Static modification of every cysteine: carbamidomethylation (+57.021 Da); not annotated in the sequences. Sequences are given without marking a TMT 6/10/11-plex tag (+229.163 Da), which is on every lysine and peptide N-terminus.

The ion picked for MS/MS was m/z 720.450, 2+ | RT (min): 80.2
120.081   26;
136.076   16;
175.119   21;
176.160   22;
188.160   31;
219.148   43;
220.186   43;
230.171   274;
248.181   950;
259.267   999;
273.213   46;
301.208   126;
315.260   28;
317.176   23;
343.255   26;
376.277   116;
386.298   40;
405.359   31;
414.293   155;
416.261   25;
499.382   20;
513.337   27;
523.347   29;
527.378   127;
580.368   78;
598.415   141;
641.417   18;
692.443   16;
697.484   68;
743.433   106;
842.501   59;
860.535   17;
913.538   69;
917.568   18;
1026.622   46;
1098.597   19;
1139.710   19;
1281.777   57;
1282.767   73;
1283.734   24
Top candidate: ALIAVYGFK
Chance of being right: 0.90
Next best: none found
Mods: only the fixed ones; Calculated mass: 1438.8954 Da; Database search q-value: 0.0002; Source protein: Beta-hexosaminidase (nagZ, P40406); Residues: 576-584; Species: Bacillus subtilis; Order taken from the database: none
Interpreted peaks: {"imm(F)": 120.081, "imm(Y)": 136.076, "tag ion": 230.171, "a1": 273.213, "b1": 301.208, "y1": 376.277, "a2": 386.298, "b2": 414.293, "a3": 499.382, "y2": 523.347, "b3": 527.378, "y3": 580.368, "b4": 598.415, "b5": 697.484, "y4": 743.433, "y5": 842.501, "y6": 913.538, "b7": 917.568, "y7": 1026.622, "y8": 1139.710}

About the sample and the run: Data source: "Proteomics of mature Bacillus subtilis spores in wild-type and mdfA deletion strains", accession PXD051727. Sampled organism(s): Bacillus subtilis PY79. The sample: strain: PY79; material: mature spores; extract: high pH reversed-phase peptide fraction; fraction: 8. Peptides were produced with trypsin as the protease. MS/MS acquired on Orbitrap Fusion.